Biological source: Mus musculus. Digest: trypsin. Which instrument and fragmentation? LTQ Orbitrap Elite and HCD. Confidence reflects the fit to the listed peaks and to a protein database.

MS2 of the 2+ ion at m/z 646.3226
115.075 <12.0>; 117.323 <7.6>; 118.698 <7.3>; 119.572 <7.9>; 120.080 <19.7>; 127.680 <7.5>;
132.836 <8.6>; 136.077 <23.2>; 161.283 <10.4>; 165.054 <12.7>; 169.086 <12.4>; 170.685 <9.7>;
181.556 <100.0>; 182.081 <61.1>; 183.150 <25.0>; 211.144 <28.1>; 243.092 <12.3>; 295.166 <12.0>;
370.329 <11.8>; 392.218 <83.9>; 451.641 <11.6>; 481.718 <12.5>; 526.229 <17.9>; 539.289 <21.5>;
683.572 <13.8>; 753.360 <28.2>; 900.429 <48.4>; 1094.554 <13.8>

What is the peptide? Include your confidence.
YSQFINFPIY [99%]

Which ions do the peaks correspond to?
392.218	y3
182.081	y1
900.429	b7
753.360	b6
211.144	int(PI)
183.150	int(PI-CO)
136.077	imm(Y)
539.289	y4
120.080	imm(F)
526.229	b4
295.166	y2

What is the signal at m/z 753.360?
The signal at m/z 753.360 corresponds to b6, namely the first 6 residues (YSQFIN), charge 1+.

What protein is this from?
Endoplasmin (Hsp90b1, P08113), residues 271 to 280.